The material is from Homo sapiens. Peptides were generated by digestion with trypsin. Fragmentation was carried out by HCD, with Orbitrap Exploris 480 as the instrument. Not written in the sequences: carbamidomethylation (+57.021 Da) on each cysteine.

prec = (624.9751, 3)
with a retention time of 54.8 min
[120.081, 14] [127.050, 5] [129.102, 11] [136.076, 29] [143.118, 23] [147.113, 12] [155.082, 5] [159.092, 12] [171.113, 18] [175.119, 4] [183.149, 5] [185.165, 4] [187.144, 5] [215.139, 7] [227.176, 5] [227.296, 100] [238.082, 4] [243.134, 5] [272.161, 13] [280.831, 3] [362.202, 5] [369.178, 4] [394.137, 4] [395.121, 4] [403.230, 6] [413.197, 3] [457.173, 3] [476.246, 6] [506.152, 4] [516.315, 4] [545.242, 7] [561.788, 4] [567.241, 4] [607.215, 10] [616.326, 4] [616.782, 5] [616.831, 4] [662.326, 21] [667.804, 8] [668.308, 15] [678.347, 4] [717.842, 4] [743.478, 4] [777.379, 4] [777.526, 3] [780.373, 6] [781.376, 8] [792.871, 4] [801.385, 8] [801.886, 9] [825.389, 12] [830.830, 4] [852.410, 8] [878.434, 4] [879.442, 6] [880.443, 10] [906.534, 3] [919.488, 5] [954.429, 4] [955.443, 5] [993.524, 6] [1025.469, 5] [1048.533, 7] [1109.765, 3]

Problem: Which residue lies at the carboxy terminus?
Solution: Lysine [K].

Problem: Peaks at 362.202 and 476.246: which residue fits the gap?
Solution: The observed gap, 114.044, agrees with the residue mass of asparagine (N), 114.043.

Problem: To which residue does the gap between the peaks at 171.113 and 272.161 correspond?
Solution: That is a gap of 101.048, so it matches threonine (T) (residue mass 101.048).

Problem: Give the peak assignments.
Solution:
y1	147.113
y3	362.202
y4	476.246
y5	662.326
y6	825.389
y6++	413.197
y7	954.429
y8	1025.469
y11++	667.804
y14++	801.385
b2	171.113
b3	272.161
b10	919.488
b11	1048.533
y1-H2O	129.102
y14-NH3++	792.871
a2	143.118
Imm-Y	136.076
Imm-W	159.092
y14++ iso1	801.886

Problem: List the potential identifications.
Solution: AVTPLGPPDAEYWNSQK
Confidence: near certain

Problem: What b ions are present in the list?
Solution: b2, b3, b10 and b11.

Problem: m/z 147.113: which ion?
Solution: m/z 147.113 = y1; the last residue (K), charge 1+.